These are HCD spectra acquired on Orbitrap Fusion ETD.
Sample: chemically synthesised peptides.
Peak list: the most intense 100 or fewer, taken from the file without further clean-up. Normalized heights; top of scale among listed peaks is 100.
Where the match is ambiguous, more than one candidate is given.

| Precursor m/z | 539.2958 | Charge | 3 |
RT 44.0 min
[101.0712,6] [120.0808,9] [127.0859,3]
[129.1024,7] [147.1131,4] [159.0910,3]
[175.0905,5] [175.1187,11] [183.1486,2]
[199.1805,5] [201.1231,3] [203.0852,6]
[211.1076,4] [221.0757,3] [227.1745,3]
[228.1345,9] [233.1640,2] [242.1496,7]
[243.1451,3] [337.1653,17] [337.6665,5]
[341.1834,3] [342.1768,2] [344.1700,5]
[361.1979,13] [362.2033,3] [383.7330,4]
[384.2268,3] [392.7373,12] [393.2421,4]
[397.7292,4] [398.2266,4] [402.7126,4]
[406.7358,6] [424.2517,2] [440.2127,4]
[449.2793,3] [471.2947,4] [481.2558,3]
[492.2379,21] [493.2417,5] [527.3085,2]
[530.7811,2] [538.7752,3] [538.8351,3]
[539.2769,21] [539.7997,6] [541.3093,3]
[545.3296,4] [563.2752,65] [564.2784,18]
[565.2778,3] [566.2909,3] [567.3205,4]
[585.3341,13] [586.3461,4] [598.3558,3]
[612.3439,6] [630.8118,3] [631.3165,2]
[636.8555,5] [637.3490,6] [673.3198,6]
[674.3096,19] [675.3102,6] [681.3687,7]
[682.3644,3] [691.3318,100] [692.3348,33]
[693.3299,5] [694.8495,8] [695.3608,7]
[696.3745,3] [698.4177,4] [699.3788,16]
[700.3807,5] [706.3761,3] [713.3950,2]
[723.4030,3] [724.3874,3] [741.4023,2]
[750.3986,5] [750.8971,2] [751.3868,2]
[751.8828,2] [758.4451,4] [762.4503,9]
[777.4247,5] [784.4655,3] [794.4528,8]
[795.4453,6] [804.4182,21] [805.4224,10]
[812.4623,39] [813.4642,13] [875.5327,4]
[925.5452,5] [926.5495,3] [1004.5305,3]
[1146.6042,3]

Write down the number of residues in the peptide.
14 residues long.

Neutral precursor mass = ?
Multiplying (m/z − 1.00728) by 3 gives a neutral mass of 1614.866 Da.

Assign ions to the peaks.
- y_1, 175.1187
- y_2, 361.1979
- y_3, 492.2379
- y_4, 563.2752
- y_5, 691.3318
- y_6, 804.4182
- y_6++, 402.7126
- y_8, 1004.5305
- y_10, 1146.6042
- b_2, 228.1345
- b_3, 342.1768
- b_5, 541.3093
- b_6, 612.3439
- b_7, 699.3788
- b_8, 812.4623
- b_8++, 406.7358
- b_9, 925.5452
- b_10++, 527.3085
- y_2-NH3, 344.1700
- y_5-NH3, 674.3096
- y_13-NH3++, 750.3986
- b_2-NH3, 211.1076
- b_7-H2O, 681.3687
- b_7-H2O++, 341.1834
- b_8-H2O, 794.4528
- b_8-H2O++, 397.7292
- a_8, 784.4655
- internal-AM-CO, 175.0905
- internal-LI-CO, 199.1805
- internal-SL, 201.1231
- internal-AM, 203.0852
- internal-LI, 227.1745
- internal-IQ, 242.1496
- internal-NK, 243.1451
- imm Q, 101.0712
- imm W, 159.0910
- y_2 13C, 362.2033
- b_8-H2O++ 13C, 398.2266
- y_3 13C, 493.2417
- y_4 13C, 564.2784
- y_4 13C2, 565.2778
- y_5-NH3 13C, 675.3102
- b_7-H2O 13C, 682.3644
- y_5 13C, 692.3348
- y_5 13C2, 693.3299
- b_7 13C, 700.3807
- y_13-NH3++ 13C, 750.8971
- y_13-NH3++ 13C2, 751.3868
- y_13-NH3++ 13C3, 751.8828
- b_8-H2O 13C, 795.4453
- y_6 13C, 805.4224
- b_8 13C, 813.4642
- b_9 13C, 926.5495

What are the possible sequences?
VQNKAASLIQAMWR
How sure: very high

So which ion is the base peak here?
m/z 691.3318 is y_5: the last 5 residues (QAMWR), charge 1+.